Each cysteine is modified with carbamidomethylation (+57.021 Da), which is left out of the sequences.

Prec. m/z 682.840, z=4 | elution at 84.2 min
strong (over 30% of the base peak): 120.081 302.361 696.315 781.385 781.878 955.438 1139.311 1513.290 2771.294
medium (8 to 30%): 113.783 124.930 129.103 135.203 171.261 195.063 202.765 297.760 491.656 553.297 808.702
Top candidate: TSDHIETLHEIDLGVIGESEYKDK
Confidence in the match: 60%
Close rivals: another sequence or form, probability 40%
Annotation: 553.297 y4 | 955.438 y8 | 696.315 b12(2+) | 781.385 b14(2+) | 129.103 y1-18

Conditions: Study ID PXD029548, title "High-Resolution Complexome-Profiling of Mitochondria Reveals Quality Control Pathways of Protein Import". Material from Saccharomyces cerevisiae was analysed. Mitochondria (1 mg) isolated by differential centrifugation, solubilised in 1% digitonin, separated by blue native gradient PAGE, cryo-sliced (300 µm); slices digested and analysed by LC-MS/MS on an Orbitrap Exploris 480. The sample: material: isolated mitochondria; extract: digitonin-solubilised protein complexes, blue native gel slice; fraction: gel slice 113. The peptides come from proteins digested with trypsin. Note that the instrument was Orbitrap Exploris 480.